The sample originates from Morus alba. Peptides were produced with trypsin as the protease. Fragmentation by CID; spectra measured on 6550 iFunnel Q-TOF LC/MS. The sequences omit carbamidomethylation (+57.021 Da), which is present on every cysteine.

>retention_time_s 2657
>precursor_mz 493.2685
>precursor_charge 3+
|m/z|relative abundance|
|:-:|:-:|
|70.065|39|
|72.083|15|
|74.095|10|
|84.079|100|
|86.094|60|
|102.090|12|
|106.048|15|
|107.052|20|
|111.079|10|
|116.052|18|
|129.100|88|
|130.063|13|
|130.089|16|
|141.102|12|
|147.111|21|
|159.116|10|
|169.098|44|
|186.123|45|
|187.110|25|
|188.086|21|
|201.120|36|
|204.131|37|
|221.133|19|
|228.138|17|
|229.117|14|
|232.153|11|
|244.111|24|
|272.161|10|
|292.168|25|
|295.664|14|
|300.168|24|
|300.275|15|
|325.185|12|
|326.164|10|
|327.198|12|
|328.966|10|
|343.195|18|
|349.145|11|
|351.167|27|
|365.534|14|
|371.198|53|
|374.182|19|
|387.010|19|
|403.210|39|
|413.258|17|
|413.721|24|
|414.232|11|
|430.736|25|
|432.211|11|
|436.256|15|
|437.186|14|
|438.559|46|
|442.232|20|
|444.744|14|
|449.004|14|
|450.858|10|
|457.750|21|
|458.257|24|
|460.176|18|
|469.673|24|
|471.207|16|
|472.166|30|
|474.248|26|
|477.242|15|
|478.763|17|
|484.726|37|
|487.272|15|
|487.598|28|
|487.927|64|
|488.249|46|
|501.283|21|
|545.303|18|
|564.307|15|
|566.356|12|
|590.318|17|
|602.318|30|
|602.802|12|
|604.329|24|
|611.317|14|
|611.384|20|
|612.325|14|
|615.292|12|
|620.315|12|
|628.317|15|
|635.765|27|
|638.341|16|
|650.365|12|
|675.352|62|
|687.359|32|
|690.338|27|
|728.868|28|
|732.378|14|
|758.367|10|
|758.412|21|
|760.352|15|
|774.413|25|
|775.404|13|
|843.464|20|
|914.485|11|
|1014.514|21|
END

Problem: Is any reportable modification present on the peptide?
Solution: No, none to report.

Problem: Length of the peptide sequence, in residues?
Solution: It contains 12 residues.

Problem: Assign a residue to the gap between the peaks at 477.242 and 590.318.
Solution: Gap 113.076: leucine or isoleucine (L/I), residue mass 113.084.

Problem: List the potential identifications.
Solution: {"KFCKPNLIWSGK": "very likely"}

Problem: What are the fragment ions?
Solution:
mz,ion
84.079,imm(K-NH3)
129.100,y1-H2O+
675.352,y11++
86.094,imm(L/I)
186.123,y2-H2O+
70.065,imm(P)
204.131,y2+
487.598,parent-NH3+++
187.110,y2-NH3+
147.111,y1+
501.283,b8++
457.750,y8++
590.318,y5+
564.307,b4+
477.242,y4+
487.272,parent-H2O+++
444.744,b7++
295.664,y5++
775.404,b6+
914.485,y8+
758.367,b6-NH3+

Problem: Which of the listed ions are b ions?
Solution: b4, b6, b7 and b8.

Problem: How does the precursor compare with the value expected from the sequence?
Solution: The mass error is -5.0 ppm, as the calculated m/z is 493.2710.